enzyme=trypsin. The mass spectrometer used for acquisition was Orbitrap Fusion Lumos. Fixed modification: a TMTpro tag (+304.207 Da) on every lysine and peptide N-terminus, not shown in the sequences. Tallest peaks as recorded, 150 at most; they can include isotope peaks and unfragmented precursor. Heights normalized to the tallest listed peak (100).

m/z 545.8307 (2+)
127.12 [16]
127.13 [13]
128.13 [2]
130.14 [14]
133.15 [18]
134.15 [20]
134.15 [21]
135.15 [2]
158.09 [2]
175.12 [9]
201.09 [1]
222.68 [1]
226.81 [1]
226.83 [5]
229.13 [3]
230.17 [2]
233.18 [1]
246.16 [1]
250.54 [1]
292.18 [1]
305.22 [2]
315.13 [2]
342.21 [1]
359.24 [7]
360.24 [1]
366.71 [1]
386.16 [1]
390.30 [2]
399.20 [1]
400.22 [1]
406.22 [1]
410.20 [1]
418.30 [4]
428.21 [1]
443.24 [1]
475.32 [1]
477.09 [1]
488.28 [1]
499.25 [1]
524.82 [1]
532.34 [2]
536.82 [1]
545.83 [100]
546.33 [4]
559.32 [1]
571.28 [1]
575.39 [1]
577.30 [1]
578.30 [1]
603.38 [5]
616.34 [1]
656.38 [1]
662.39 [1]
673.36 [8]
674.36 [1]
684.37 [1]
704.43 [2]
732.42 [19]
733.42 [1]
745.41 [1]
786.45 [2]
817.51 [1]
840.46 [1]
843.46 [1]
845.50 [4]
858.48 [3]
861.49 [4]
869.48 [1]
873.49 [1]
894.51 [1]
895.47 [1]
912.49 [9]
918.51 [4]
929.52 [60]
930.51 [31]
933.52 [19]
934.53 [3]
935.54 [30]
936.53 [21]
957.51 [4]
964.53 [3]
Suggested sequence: LGGAEIAR
Est. probability: 99%
Mods: only the fixed ones
Calculated monoisotopic mass: 1089.6467 Da
Precursor error: +0.1 ppm
Share of listed intensity explained: 57%
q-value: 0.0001
Neutral mass: 1089.647 Da
Order not shown by the fragments: none
Fragment assignments: 127.12 = tag reporter; 127.13 = tag reporter; 128.13 = tag reporter; 130.14 = tag reporter; 133.15 = tag reporter; 134.15 = tag reporter; 134.15 = tag reporter; 135.15 = tag reporter; 158.09 = y1-NH3; 175.12 = y1; 229.13 = y2-NH3; 246.16 = y2; 305.22 = tag ion; 315.13 = internal-GGAE; 342.21 = y3-NH3; 359.24 = y3; 360.24 = y3 13C; 390.30 = a1; 418.30 = b1; 475.32 = b2; 488.28 = y4; 532.34 = b3; 536.82 = p-H2O^2; 545.83 = p^2; 546.33 = p^2 13C; 559.32 = y5; 575.39 = a4; 603.38 = b4; 616.34 = y6; 673.36 = y7; 674.36 = y7 13C; 704.43 = a5; 732.42 = b5; 733.42 = b5 13C; 817.51 = a6; 845.50 = b6